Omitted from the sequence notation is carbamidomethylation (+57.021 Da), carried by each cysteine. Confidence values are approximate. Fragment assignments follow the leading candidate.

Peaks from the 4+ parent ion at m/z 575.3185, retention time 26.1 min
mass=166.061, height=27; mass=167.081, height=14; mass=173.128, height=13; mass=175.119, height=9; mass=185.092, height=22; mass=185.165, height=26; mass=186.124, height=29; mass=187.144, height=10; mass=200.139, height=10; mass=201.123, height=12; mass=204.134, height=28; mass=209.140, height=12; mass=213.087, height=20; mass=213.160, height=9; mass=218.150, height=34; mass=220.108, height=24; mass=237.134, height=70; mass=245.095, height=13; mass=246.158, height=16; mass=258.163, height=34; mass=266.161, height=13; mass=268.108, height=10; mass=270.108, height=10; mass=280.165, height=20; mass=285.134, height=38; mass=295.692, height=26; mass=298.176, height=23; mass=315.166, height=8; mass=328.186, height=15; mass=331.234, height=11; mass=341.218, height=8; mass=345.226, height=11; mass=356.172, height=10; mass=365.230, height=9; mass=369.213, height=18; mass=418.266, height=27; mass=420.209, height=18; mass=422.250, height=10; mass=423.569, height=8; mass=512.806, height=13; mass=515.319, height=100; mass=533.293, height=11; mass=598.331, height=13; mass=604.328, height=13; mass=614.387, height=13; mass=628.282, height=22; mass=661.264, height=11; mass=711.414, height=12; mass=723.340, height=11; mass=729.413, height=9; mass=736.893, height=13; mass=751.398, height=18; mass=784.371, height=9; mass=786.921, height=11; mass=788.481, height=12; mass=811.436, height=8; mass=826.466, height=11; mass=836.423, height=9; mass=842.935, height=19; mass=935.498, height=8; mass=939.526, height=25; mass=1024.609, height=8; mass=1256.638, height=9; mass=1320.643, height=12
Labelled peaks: y2-H2O at 200.139 | y2-NH3 at 201.123 | a2 at 209.140 | y2 at 218.150 | b2 at 237.134 | y5^2 at 258.163 | internal-GPD at 270.108 | internal-PSL-H2O at 280.165 | internal-PSL at 298.176 | y3 at 331.234 | b3 at 365.230 | internal-PSLA at 369.213 | y4 at 418.266 | b4 at 422.250 | b12^3 at 423.569 | b10^2 at 512.806 | y5 at 515.319 | y6 at 614.387 | internal-PM(ox)FGPD at 661.264 | y7 at 729.413 | b14^2 at 736.893 | y8 at 826.466 | b16^2 at 842.935 | b10 at 1024.609 | y12-H2O at 1256.638
Leading candidate: VHKGPVVGLHPM(ox)FGPDVPSLAK (high)
Mods: oxidation on M12 | Formula: C106H168N28O27S | Bonds covered: 12 of 21 | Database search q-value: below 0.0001 | Protein: T-protein (tyrA, B6EGC4) | Location: 188-209 | Stretches of unproven order: V1-H2, P5-H10, P11-M12, F13-G14, A21-K22
Probable second peptide in the scan: FHAGTNVGIGKDHTLFALSEGK (4+, m/z 575.55): y2 at 204.134 | b2 at 285.134 | b3 at 356.172 | y4 at 420.209 | y5 at 533.293 | y6 at 604.328 | b6 at 628.282 | y7 at 751.398 | b8 at 784.371

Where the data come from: Species: Aliivibrio salmonicida LFI1238. Sample details: strain: LFI1238; medium: minimal medium with 1% beta-chitin as sole carbon source; time: mid-exponential phase. Proteolysis: trypsin. The measurements used Q Exactive as the mass spectrometer and HCD for fragmentation.